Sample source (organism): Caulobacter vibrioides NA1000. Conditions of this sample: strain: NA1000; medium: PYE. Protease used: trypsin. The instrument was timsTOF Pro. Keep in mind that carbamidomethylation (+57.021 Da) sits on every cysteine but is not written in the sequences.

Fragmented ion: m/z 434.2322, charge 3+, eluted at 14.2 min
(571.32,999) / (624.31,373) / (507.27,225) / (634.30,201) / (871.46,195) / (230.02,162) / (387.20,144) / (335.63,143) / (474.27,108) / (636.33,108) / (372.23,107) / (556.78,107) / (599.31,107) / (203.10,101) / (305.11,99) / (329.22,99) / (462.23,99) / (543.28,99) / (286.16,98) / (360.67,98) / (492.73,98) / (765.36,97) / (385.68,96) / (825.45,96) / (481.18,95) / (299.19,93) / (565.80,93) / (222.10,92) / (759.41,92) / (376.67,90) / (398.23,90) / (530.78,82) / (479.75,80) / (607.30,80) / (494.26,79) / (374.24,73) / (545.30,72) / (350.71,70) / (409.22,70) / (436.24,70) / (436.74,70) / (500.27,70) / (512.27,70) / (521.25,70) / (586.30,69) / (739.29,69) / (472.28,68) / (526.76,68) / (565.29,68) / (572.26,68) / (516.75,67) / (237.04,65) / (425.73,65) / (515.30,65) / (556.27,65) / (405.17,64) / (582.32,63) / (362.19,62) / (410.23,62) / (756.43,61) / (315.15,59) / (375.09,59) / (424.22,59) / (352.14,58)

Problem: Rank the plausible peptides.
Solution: GIATSN[Deamidated]GKPAVER
Match probability: 99%
Other contenders: none close

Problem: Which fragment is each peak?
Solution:
y5++	286.16
y8++	436.24
y8++ M+1	436.74
y4+	474.27
y9++	479.75
y11-H2O++	556.78
y11++	565.80
y5+	571.32
y7+	756.43
y8+	871.46

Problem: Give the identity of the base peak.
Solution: m/z 571.32 is labelled y5+, which refers to the last 5 residues (PAVER), charge 1+.